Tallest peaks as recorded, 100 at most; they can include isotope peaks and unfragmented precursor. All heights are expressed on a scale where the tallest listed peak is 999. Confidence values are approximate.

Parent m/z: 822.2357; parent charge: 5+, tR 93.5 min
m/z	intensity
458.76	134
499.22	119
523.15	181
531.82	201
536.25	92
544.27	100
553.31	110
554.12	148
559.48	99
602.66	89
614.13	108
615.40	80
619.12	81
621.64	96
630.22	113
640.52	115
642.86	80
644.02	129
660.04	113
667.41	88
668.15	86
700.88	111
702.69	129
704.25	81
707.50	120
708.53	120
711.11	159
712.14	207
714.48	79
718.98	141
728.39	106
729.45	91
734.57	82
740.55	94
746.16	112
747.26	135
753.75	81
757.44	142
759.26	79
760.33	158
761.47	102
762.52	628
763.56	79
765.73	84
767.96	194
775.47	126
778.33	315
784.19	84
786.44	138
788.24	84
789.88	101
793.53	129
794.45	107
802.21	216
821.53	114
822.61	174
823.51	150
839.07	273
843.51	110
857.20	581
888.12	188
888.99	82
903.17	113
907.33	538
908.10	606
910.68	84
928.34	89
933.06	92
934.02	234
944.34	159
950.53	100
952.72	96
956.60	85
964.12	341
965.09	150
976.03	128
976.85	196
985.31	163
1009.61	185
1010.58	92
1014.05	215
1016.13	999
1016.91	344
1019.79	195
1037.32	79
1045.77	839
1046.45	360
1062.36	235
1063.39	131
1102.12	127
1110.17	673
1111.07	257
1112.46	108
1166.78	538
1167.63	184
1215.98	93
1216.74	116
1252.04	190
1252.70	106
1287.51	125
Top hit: GNYSERVGAGAPVYLAAVLEYLTAEILELAGNAARDNKK (confidence 99%)
Precursor error: -0.4 ppm | Bonds covered: 9 of 38 | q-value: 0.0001 | Residues the ladder does not order: G1-A11, P12-A17, T23-N32, R35-K39
Assigned peaks: 1016.13 (y28³⁺), 1045.77 (y19²⁺), 1110.17 (y20²⁺), 1166.78 (y21²⁺), 907.33 (y17²⁺), 964.12 (y18²⁺), 1062.36 (b11), 802.21 (y7), 1009.61 (b20²⁺), 1063.39 (b11+i), 660.04 (y5), 1215.98 (y22²⁺)

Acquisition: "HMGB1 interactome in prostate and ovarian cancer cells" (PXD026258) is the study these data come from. Species sampled: Homo sapiens. Recorded for this sample: material: cancer cells. The enzyme used for digestion was trypsin. Which instrument and fragmentation? LTQ Orbitrap Velos and CID. Low-resolution MS/MS; allow 0.5 m/z on fragment masses.